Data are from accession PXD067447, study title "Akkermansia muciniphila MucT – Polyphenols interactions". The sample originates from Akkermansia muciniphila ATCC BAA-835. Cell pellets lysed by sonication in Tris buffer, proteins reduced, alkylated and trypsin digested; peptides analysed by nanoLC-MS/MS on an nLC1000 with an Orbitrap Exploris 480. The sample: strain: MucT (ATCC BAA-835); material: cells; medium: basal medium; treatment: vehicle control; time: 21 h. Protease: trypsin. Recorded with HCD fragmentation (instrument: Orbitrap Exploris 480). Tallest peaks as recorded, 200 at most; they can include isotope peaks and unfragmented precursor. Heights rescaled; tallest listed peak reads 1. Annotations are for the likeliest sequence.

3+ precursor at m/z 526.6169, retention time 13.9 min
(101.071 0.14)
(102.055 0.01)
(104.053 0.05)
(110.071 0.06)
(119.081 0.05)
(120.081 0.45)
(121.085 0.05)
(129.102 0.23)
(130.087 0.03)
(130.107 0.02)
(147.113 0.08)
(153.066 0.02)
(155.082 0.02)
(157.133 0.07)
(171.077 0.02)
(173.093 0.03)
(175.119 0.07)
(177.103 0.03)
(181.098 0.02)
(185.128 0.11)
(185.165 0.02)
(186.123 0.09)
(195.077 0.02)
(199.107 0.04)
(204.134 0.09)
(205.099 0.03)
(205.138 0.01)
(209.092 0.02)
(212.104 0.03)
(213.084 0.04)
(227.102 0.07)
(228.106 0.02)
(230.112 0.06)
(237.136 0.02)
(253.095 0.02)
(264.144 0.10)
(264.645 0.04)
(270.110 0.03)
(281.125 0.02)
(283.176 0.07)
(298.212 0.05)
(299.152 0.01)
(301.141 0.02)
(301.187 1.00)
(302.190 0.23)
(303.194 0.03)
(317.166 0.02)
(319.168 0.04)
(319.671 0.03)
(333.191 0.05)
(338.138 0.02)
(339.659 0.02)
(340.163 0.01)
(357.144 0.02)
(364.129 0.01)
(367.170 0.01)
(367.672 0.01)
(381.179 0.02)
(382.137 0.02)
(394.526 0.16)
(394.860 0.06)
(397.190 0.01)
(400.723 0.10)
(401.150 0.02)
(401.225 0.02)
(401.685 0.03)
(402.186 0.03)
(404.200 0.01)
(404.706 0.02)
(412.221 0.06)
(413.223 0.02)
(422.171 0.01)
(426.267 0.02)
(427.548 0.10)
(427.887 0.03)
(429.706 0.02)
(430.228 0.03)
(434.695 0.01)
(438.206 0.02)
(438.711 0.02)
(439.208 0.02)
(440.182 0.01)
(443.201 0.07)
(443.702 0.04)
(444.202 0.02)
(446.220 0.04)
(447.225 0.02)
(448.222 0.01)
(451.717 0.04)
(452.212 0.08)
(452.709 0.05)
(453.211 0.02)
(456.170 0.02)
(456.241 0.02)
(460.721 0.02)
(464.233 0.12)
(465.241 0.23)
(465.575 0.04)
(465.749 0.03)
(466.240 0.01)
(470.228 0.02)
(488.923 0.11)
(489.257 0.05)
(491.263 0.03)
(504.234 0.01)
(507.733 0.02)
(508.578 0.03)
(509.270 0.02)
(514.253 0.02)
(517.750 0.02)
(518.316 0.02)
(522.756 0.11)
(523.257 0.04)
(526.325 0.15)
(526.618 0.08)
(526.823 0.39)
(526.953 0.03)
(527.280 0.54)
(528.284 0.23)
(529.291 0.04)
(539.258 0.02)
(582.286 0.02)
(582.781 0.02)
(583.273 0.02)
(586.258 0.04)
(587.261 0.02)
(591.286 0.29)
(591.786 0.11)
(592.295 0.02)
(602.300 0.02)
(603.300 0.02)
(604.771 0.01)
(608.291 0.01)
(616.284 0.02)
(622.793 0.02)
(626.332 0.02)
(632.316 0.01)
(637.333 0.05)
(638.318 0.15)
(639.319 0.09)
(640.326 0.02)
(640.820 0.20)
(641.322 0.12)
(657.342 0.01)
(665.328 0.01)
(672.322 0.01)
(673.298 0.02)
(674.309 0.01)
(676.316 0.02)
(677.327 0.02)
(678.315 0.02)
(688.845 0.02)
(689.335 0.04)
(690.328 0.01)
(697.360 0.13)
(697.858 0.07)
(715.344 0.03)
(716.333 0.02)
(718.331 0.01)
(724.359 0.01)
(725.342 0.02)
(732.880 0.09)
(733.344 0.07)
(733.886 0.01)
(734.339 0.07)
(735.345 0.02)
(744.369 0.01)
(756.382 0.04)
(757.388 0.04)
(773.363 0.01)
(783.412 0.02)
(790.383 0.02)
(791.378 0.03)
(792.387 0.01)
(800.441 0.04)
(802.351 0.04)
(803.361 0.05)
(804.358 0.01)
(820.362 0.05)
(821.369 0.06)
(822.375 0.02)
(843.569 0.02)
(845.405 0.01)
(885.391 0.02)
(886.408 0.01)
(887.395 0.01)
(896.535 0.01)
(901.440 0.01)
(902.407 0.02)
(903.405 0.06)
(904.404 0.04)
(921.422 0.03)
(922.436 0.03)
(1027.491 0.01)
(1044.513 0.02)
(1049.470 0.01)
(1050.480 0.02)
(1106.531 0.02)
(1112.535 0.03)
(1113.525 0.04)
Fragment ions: 102.055 = imm. E, 110.071 = imm. H, 157.133 = a2, 175.119 = y1, 185.128 = b2, 298.212 = b3, 382.137 = internal HDE, 400.723 = y7^2, 401.225 = y7^2 iso1, 427.548 = y11^3, 427.887 = y11^3 iso1, 456.241 = y8-H2O^2, 465.241 = y8^2, 488.923 = y13^3, 489.257 = y13^3 iso1, 522.756 = y9^2, 523.257 = y9^2 iso1, 526.618 = precursor^3, 526.953 = precursor^3 iso1, 582.286 = y10-H2O^2, 591.286 = y10^2, 591.786 = y10^2 iso1, 640.820 = y11^2, 641.322 = y11^2 iso1, 688.845 = y12-NH3^2, 697.360 = y12^2, 697.858 = y12^2 iso1, 732.880 = y13^2, 783.412 = y7-NH3, 800.441 = y7, 1044.513 = y9
Possible peptides:
1. IAIVHDEPGVTRDR (99%)
Precursor mass error: -2.1 ppm; Intensity explained: 23%; Backbone bonds with an ion: 8 of 13; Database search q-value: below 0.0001; From protein: GTPase Der (der, B2UMV5); Protein positions: 29-42; Protein's organism: Akkermansia muciniphila; Order taken from the database: P8-D13
Likely also present: FGKMPDGSTQPEPGK/3 at m/z 525.92, with 147.113 = y1, 204.134 = y2, 205.099 = b2, 301.187 = y3, 333.191 = b3, 430.228 = y4, 464.233 = b4, 527.280 = y5, 676.316 = b6, 756.382 = y7, 820.362 = b8, 1049.470 = b10